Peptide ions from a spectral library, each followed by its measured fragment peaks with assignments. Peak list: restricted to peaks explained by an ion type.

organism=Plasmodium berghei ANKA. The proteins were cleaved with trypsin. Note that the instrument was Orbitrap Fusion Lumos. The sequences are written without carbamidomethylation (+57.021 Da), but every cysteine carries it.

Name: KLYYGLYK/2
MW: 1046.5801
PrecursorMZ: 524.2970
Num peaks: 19
101.107 6 a1
129.102 100 y1-H2O
130.086 14 y1-NH3
136.076 35 imm Y
147.113 28 y1
224.176 7 b2-H2O
225.160 8 b2-NH3
310.177 27 y2
327.134 7 internal YY
334.178 7 internal YGL
384.157 16 internal YYG
405.248 6 b3
480.283 19 y4
497.241 11 internal LYYG
515.787 22 precursor-NH3++
643.348 22 y5
738.422 13 b6
806.411 53 y6
919.495 48 y7
Chance of being right: 99%

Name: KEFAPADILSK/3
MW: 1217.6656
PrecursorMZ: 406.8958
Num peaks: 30
120.081 8 imm F
129.103 24 y1-H2O
130.087 11 y1-NH3
147.113 22 y1
173.129 6 internal LS-CO
201.124 28 internal LS
216.135 12 y2-H2O
229.119 13 internal DI
234.146 56 y2
240.135 11 b2-H2O
258.146 24 b2
284.125 22 internal PAD
300.156 10 internal ADI
314.209 5 internal ILS
342.203 5 internal DIL
347.230 40 y3
372.219 8 y7++
387.204 8 b3-H2O
397.209 6 internal PADI
405.214 18 b3
448.256 7 a4
458.241 8 b4-H2O
459.225 8 b4-NH3
460.314 14 y4
476.252 100 b4
575.341 26 y5
644.341 5 b6
646.378 20 y6
743.429 5 y7
759.368 12 b7
Chance of being right: 99%